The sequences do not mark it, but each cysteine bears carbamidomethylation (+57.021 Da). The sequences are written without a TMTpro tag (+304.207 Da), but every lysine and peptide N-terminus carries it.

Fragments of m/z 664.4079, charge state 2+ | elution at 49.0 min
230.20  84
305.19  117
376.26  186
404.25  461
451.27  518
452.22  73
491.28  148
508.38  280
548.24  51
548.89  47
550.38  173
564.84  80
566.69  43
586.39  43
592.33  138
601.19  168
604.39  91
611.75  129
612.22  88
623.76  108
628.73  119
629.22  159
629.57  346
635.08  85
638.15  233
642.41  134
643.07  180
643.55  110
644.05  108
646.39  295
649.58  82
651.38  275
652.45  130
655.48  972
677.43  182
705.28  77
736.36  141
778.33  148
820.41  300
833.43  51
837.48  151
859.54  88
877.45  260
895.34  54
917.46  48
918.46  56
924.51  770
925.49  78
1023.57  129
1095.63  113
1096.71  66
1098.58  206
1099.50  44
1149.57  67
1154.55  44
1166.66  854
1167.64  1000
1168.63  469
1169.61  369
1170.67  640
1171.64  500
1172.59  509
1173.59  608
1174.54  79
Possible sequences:
1) VSGETVK (0.99)
Modified residues: only the fixed ones
Molecular formula: C46[13C]14H104N10[15N]4O18
Calculated mass: 1326.8004 Da
Precursor error: +0.6 ppm
Share of listed intensity explained: 35%
Protein's organism: Streptomyces formicae
Observed mass: 1326.801 Da
Identified fragments:
451.27  y1+
550.38  y2+
651.38  y3+
837.48  y5+
924.51  y6+
404.25  b1+
491.28  b2+
548.24  b3+
677.43  b4+
778.33  b5+
877.45  b6+
820.41  y5-NH3+
859.54  b6-H2O+
376.26  a1+
655.48  p-H2O++
452.22  y1+ 13C
652.45  y3+ 13C
925.49  y6+ 13C

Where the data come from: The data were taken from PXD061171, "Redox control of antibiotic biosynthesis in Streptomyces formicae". The sample was taken from Streptomyces formicae. Sample details: material: whole-cell biomass; medium: SFM agar; time: 5 days growth. Proteins were digested with trypsin. Acquired on Orbitrap Eclipse with CID. Fragments were measured at unit resolution, so match them within 0.5 m/z.